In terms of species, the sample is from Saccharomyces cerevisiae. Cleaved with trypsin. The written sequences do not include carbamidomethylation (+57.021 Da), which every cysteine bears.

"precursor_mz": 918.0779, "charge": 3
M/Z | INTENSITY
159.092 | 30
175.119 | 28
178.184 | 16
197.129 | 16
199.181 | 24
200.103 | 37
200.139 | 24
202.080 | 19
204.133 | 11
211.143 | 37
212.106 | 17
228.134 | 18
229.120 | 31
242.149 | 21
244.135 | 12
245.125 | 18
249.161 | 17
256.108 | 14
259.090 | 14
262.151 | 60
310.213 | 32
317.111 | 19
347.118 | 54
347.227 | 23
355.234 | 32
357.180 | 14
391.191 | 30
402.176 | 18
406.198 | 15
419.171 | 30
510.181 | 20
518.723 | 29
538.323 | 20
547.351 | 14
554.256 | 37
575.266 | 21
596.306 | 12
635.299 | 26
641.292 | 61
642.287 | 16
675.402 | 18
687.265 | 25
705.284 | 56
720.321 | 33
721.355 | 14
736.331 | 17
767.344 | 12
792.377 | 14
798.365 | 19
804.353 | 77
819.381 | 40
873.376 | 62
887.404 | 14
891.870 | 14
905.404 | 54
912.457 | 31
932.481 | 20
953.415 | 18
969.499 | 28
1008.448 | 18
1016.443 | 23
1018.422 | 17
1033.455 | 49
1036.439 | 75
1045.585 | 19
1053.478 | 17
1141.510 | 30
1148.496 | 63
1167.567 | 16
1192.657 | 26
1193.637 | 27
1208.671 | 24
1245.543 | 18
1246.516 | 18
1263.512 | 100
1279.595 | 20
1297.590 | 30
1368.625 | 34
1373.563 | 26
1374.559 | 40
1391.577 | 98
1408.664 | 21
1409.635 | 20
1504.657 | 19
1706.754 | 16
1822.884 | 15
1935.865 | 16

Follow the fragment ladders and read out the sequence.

The precursor ion at m/z 918.0779 carries charge 3+, so its neutral mass is 2751.212 Da.

Beginning at water plus a proton (19.018), read the y ions from the C-terminus:
y1 175.119: +156.101 = R
y2 262.151: +87.032 = S
y3 391.191: +129.040 = E
y4 554.256: +163.065 = Y
y5 641.292: +87.036 = S
y6 804.353: +163.061 = Y
y7 905.404: +101.051 = T
y8 1033.455: +128.051 = Q
y9 1148.496: +115.041 = D
y10 1263.512: +115.016 = D
y11 1391.577: +128.065 = Q
y12 1504.657: +113.080 = L/I
Last y -> MH+ (whole peptide): 1247.56 = an unassigned stretch

The b ladder begins at 1.007 (a proton) and is read from the N-terminus:
b2 347.118: +346.111 = a gap, perhaps C(+57.02) + W
b3 510.181: +163.063 = Y
b5 720.321: +210.140 = a gap, perhaps L/I + P
b6 819.381: +99.060 = V
b7 932.481: +113.100 = L/I

Across the two ladders, b 932.481 to the complement of y 1504.657: 316.09 = an unassigned stretch

These singly charged ions give only part of the sequence: {346.111}Y{210.140}VL{316.09}LQDDQTYSYESR. L is written for L/I.

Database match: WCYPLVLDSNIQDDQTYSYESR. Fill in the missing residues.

Gap 346.111 -> WC(+57.02) (346.110)
Gap 210.140 -> PL (210.137)
Gap 316.09 -> DSN (316.102)
The peptide's calculated mass is 2751.212 Da.

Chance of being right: 99%
Peak annotations:
| m/z | ion |
|---|---|
| 159.092 | imm(W) |
| 175.119 | y1 |
| 200.139 | internal NI-CO |
| 202.080 | internal SN |
| 211.143 | internal PL |
| 228.134 | internal NI |
| 229.120 | internal LD |
| 242.149 | internal IQ |
| 245.125 | y2-NH3 |
| 262.151 | y2 |
| 310.213 | internal PLV |
| 317.111 | internal DSN |
| 347.118 | b2 |
| 357.180 | internal IQD |
| 391.191 | y3 |
| 510.181 | b3 |
| 538.323 | internal PLVLD |
| 554.256 | y4 |
| 641.292 | y5 |
| 720.321 | b5 |
| 804.353 | y6 |
| 819.381 | b6 |
| 887.404 | y7-H2O |
| 905.404 | y7 |
| 932.481 | b7 |
| 1008.448 | y17-NH3 2+ |
| 1016.443 | y8-NH3 |
| 1033.455 | y8 |
| 1148.496 | y9 |
| 1263.512 | y10 |
| 1373.563 | y11-H2O |
| 1374.559 | y11-NH3 |
| 1391.577 | y11 |
| 1504.657 | y12 |